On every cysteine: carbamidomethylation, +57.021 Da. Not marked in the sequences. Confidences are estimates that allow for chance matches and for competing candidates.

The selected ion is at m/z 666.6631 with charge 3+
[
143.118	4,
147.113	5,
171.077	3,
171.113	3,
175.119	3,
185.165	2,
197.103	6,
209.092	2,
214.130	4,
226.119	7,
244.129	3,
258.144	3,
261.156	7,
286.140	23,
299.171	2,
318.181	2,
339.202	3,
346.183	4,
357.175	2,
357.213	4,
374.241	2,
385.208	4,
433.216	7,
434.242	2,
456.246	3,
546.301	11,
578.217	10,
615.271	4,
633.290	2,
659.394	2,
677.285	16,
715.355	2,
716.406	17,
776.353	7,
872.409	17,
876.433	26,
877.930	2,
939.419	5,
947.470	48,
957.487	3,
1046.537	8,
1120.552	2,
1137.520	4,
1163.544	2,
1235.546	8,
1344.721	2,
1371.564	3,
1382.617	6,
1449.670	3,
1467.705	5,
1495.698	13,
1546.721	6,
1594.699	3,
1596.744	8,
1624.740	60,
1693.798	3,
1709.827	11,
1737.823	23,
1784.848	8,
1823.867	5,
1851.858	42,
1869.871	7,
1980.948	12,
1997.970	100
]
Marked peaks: 147.113 y1, 261.156 y2, 374.241 y3, 715.355 y11²⁺, 1784.848 y14, 214.130 b2, 1235.546 b10, 1382.617 b11, 1495.698 b12, 1624.740 b13, 1737.823 b14, 1851.858 b15, 244.129 y2-NH3, 357.213 y3-NH3, 197.103 b2-NH3, 1467.705 a12, 1596.744 a13, 1709.827 a14, 1823.867 a15, 1997.970 precursor, 357.175 int. ELN
Leading candidate: GRPEEMTYRDFLELNK
Estimated probability: 0.99
Calculated monoisotopic mass: 1996.9677 Da | Precursor mass error: -0.1 ppm | Share of listed intensity explained: 52% | Backbone bonds with an ion: 8 of 15 | Source protein: Angiotensin-converting enzyme (NEMVEDRAFT_v1g240958, A7RVF2) | Observed mass: 1996.967 Da

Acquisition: The origin of the sample is Nematostella vectensis. The enzyme used for digestion was trypsin. Acquired on Q Exactive. Where isotope peaks gave a fragment's charge, it was converted to its singly charged m/z.